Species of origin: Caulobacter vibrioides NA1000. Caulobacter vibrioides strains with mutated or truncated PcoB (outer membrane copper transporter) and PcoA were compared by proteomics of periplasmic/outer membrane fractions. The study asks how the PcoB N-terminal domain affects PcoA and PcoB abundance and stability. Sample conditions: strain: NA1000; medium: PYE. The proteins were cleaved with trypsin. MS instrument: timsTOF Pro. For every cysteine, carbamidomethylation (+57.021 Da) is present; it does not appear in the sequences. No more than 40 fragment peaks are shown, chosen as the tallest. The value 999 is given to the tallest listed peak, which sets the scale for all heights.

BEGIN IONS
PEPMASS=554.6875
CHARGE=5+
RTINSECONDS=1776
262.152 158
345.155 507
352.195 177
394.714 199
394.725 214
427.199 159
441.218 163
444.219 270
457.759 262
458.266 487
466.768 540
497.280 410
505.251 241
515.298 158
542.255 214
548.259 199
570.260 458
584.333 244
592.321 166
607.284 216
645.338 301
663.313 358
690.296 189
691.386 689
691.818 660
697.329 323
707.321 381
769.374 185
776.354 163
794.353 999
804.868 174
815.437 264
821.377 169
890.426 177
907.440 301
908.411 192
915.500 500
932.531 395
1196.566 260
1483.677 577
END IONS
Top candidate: QIAGGVHGLVPVGTTGETSTLSHEEHR 99%
PTMs: none
Formula: C117H189N37O41
Precursor error: +6.1 ppm
Intensity explained: 59%
Bonds covered: 13 of 26
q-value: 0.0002
From protein: 4-hydroxy-tetrahydrodipicolinate synthase (dapA, Q9A900)
Residues: 34-60
Protein's organism: Caulobacter vibrioides
Neutral mass: 2768.401 Da
Stretches of unproven order: Q1-V10, G13-T14, S19-T20, E25-R27
Matched peaks: 441.218 = y3 | 570.260 = y4 | 707.321 = y5 | 794.353 = y6 | 907.440 = y7 | 548.259 = y9++ | 1196.566 = y10 | 663.313 = y11++ | 691.818 = y12++ | 1483.677 = y13 | 821.377 = y15++ | 932.531 = b10 | 466.768 = b10++ | 515.298 = b11++ | 690.296 = y5-NH3 | 345.155 = y5-H2O++ | 352.195 = b4-H2O | 915.500 = b10-NH3 | 457.759 = b10-H2O++ | 584.333 = b13-H2O++